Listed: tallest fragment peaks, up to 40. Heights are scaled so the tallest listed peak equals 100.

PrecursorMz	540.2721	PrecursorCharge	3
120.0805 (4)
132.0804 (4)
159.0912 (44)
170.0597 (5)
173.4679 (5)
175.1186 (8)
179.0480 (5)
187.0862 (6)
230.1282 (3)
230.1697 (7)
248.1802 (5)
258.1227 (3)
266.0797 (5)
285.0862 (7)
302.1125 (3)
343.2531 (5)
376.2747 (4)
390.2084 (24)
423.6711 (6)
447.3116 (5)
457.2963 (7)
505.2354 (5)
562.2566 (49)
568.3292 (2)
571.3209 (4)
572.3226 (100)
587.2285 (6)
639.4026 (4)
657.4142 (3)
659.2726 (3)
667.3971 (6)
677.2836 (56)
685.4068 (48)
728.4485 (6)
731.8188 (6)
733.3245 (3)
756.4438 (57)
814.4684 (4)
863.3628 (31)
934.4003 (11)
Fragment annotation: 159.0912: Imm-W, 175.1186: y1, 230.1282: AW-28 internal, 230.1697: tag ion, 258.1227: AW internal, 302.1125: WD internal, 343.2531: b1, 390.2084: y3, 423.6711: y7-17(2+), 457.2963: b2, 505.2354: y4, 562.2566: y5, 572.3226: b3, 657.4142: a4, 659.2726: y6-18, 667.3971: b4-18, 677.2836: y6, 685.4068: b4, 728.4485: a5, 756.4438: b5, 863.3628: y7, 934.4003: y8
Call: (+229.16)-INDLAWDGDSQR
Match probability: 0.99
Close rivals: nothing close
PTMs: a TMT 6/10/11-plex tag on the N-terminus
Calculated mass: 1617.7950 Da
Intensity explained: 85%
Bonds covered: 10 of 11
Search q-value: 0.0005
From protein: Putative actin cortical patch component protein (CTHT_0046070, G0S9J1)
Location: 104-115
Residues whose order the peaks leave open: S10-Q11

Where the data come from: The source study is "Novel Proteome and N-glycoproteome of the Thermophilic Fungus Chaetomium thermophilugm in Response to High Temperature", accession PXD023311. The specimen is from Thermochaetoides thermophila. Recorded for this sample: strain: CGMCC 3.17990; material: mycelium; medium: CCM medium; time: 3 days growth; temperature: 30, 50 and 55 °C mixed in one TMT set; fraction: 8. The digestion used trypsin. Instrument and fragmentation method: Q Exactive Plus, HCD.